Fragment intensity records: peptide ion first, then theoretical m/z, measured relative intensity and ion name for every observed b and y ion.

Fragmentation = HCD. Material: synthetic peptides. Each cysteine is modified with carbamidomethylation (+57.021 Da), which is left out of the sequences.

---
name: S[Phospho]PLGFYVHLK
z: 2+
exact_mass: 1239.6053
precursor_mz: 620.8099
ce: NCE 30
mz: [147.113, 260.197, 378.142, 397.256, 432.242, 488.784, 496.324, 537.311, 659.388, 806.456, 863.477, 976.561, 1094.507]
intensity: [140, 130, 200, 130, 30, 50, 80, 160, 130, 110, 1000, 120, 40]
annotation: ["y1", "y2", "b3", "y3", "y7 2+", "y8 2+", "y4", "y9 2+", "y5", "y6", "y7", "y8", "b9"]

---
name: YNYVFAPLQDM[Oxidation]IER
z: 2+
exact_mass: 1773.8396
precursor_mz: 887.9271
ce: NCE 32
mz: [175.119, 278.114, 304.162, 417.246, 441.177, 509.255, 540.245, 544.774, 564.281, 679.308, 687.314, 758.351, 807.367, 920.451, 1017.503, 1088.541, 1235.609, 1334.677, 1497.741]
intensity: [60, 1000, 20, 10, 490, 70, 50, 20, 70, 30, 20, 20, 30, 20, 500, 220, 330, 80, 20]
annotation: ["y1", "b2", "y2", "y3", "b3", "y8 2+", "b4", "y9 2+", "y4", "y5", "b5", "b6", "y6", "y7", "y8", "y9", "y10", "y11", "y12"]

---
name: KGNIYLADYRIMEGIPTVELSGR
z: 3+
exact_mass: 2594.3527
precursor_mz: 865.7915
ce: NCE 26
mz: [413.251, 429.738, 858.468, 860.956, 869.453, 875.462, 918.470, 953.988, 1010.530, 1092.062, 1234.136]
intensity: [133, 133, 267, 1000, 200, 333, 67, 133, 133, 333, 133]
annotation: ["b4", "y8 2+", "y8", "y15 2+", "b15 2+", "b8", "y16 2+", "y17 2+", "y18 2+", "y19 2+", "y22 2+"]

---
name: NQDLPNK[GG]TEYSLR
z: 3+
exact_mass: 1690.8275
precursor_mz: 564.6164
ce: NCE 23
mz: [175.119, 243.109, 288.203, 358.136, 375.235, 384.698, 462.730, 471.220, 505.767, 538.298, 562.788, 577.775, 611.315, 667.341, 667.857, 682.315, 725.370, 768.389, 789.400]
intensity: [30, 270, 30, 180, 100, 40, 50, 220, 120, 430, 30, 30, 1000, 350, 250, 70, 530, 330, 50]
annotation: ["y1", "b2", "y2", "b3", "y3", "y6 2+", "b7 2+", "b4", "y7 2+", "y4", "y8 2+", "b9 2+", "y9 2+", "y5", "y10 2+", "b6", "y11 2+", "y6", "y12 2+"]

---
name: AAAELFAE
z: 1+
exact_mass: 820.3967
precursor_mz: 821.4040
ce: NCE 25
mz: [143.081, 148.060, 214.119, 219.098, 343.161, 366.166, 456.245, 479.250, 603.314, 608.293, 674.351, 679.330]
intensity: [10, 60, 40, 40, 200, 90, 650, 150, 1000, 60, 710, 60]
annotation: ["b2", "y1", "b3", "y2", "b4", "y3", "b5", "y4", "b6", "y5", "b7", "y6"]

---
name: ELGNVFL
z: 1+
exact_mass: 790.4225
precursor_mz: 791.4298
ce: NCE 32
mz: [243.134, 279.170, 300.155, 414.198, 513.267, 660.335]
intensity: [484, 516, 113, 1000, 887, 161]
annotation: ["b2", "y2", "b3", "b4", "b5", "b6"]

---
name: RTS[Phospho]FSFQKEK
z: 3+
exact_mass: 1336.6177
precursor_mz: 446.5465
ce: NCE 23
mz: [147.113, 276.155, 330.131, 340.192, 383.708, 404.250, 457.243, 532.309, 596.263, 659.255, 679.377]
intensity: [590, 150, 170, 560, 350, 490, 430, 1000, 470, 430, 650]
annotation: ["y1", "y2", "b5 2+", "y5 2+", "y6 2+", "y3", "y7 2+", "y4", "b9 2+", "b5", "y5"]

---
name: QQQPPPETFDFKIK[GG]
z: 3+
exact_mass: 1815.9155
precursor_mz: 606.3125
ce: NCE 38
mz: [257.124, 261.156, 374.240, 385.183, 482.236, 502.335, 579.289, 619.824, 649.403, 668.351, 716.877, 764.430, 805.384, 906.432, 911.499, 1012.546, 1141.589, 1238.642]
intensity: [480, 980, 1000, 850, 840, 630, 520, 110, 940, 290, 40, 700, 90, 70, 290, 210, 60, 100]
annotation: ["b2", "y1", "y2", "b3", "b4", "y3", "b5", "y9 2+", "y4", "y10 2+", "y11 2+", "y5", "b7", "b8", "y6", "y7", "y8", "y9"]

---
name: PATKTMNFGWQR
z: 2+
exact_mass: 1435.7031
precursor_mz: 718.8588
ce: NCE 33
mz: [169.097, 175.119, 270.145, 398.240, 404.198, 489.257, 546.278, 584.290, 634.814, 670.332, 693.347, 807.390, 938.430, 1039.478, 1167.573, 1268.620, 1339.658]
intensity: [410, 730, 220, 140, 90, 90, 240, 190, 220, 180, 220, 320, 470, 1000, 320, 240, 160]
annotation: ["b2", "y1", "b3", "b4", "y6 2+", "y3", "y4", "y9 2+", "y10 2+", "y11 2+", "y5", "y6", "y7", "y8", "y9", "y10", "y11"]

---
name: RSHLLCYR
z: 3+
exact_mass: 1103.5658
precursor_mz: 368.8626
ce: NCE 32
mz: [175.119, 191.103, 244.140, 247.645, 338.182, 381.199, 494.283, 498.213, 607.367, 611.297, 724.381]
intensity: [250, 140, 90, 30, 120, 1000, 170, 590, 30, 560, 120]
annotation: ["y1", "b3 2+", "b2", "b4 2+", "y2", "b3", "b4", "y3", "b5", "y4", "y5"]

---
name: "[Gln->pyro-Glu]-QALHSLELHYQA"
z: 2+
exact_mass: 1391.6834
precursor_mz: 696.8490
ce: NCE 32
mz: [218.114, 381.177, 433.219, 506.764, 518.236, 520.251, 549.272, 588.296, 631.320, 633.336, 652.325, 760.362, 762.378, 873.446, 875.462, 960.479, 1012.521, 1175.584]
intensity: [220, 240, 570, 1000, 230, 440, 310, 370, 120, 190, 520, 50, 800, 60, 960, 330, 460, 110]
annotation: ["y2", "y3", "b4", "b9 2+", "y4", "b5", "y9 2+", "b10 2+", "y5", "b6", "b11 2+", "y6", "b7", "y7", "b8", "y8", "b9", "b10"]